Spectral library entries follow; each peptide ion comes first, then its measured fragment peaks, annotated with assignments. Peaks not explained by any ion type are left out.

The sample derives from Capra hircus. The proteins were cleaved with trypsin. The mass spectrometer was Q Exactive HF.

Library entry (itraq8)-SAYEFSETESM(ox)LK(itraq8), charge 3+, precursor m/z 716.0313
102.055|553 imm. E
136.076|391 imm. Y
189.087|57 internal SE-28
199.071|121 internal SE-18
203.103|78 internal ET-28
213.087|114 internal ET-18
217.079|92 internal SE
231.098|76 internal ET
235.075|114 internal SM(ox)
293.113|85 internal YE
305.209|244 whole tag
392.241|297 b1
435.283|77 a2
445.266|145 b2-18
451.315|784 y1
463.278|446 b2
564.398|364 y2
598.345|177 a3
626.341|521 b3
647.436|88 y3-64
711.433|71 y3
727.390|158 a4
734.467|157 y4-64
737.377|36 b4-18
755.383|999 b4
874.452|87 a5
902.452|331 b5
927.512|35 y5
964.557|59 y6-64
971.474|204 b6-18
989.482|157 b6
1100.514|72 b7-18
1118.531|144 b7
1201.563|66 b8-18
1219.575|37 b8
Reliability: 0.99

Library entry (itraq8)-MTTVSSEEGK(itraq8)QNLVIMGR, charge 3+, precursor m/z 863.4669
102.055|290 imm. E
112.087|196 imm. R-17
175.120|848 y1
215.114|228 y2-17
232.141|461 y2
363.183|983 y3
408.253|384 a1
436.249|999 b1
476.264|677 y4
537.295|368 b2
575.335|602 y5
620.333|488 b3-18
638.344|478 b3
688.422|301 y6
710.414|230 y10^2+
737.414|439 b4
802.459|721 y7
913.504|215 y8-17
930.517|603 y8
1007.532|314 b13^2+
1077.063|319 y17^2+
Reliability: 0.99

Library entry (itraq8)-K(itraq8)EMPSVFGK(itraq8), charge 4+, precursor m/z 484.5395
102.055|76 imm. E
104.053|103 imm. M
226.161|40 y1^2+
305.208|211 whole tag
369.256|275 b1^2+
433.777|822 b2^2+
451.315|398 y1
499.298|526 b3^2+
508.336|999 y2
547.827|62 b4^2+
582.335|374 b5-18^2+
591.337|152 b5^2+
655.402|151 y3
Reliability: 0.99

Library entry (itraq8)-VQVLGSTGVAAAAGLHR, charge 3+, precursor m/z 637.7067
101.071|150 imm. Q
110.072|346 imm. H
112.087|45 imm. R-17
129.102|163 internal GV-28
143.081|130 internal AA
143.119|65 internal LG-28
157.097|50 internal GV
158.093|75 y1-17
159.076|55 internal TG
171.112|133 internal LG
175.119|507 y1
214.119|62 internal AAA
228.135|87 internal QV
258.145|48 internal LGS
277.166|55 y5^2+
295.152|147 y2-17
312.180|100 y2
404.277|727 b1
482.286|256 y4
504.337|61 a2
532.336|999 b2
536.297|80 y5-17
553.321|337 y5
603.409|159 a3
607.338|51 y6-17
624.360|370 y6
631.404|997 b3
695.395|425 y7
744.490|279 b4
766.432|725 y8
801.508|222 b5
865.505|83 y9
870.524|94 b6-18
888.541|102 b6
922.531|209 y10
971.574|57 b7-18
989.579|55 b7
1028.602|98 b8-18
1029.591|63 b8-17
1046.606|186 b8
1167.624|141 y13
Reliability: 0.99

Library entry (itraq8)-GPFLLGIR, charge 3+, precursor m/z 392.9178
112.087|33 imm. R-17
143.118|193 internal LG-28
158.093|158 y1-17
171.113|97 internal LG
175.119|302 y1
199.181|36 internal LL-28
217.133|44 internal PF-28
227.176|26 internal LL
245.128|26 internal PF
271.177|75 y2-17
284.199|24 internal LLG
288.204|21 y2
328.200|81 y3-17
345.225|393 y3
362.230|999 b1
441.284|59 b2-18
458.310|386 y4
571.392|190 y5
578.357|217 a3
606.349|194 b3
718.464|99 y6
719.448|34 b4
Reliability: 0.99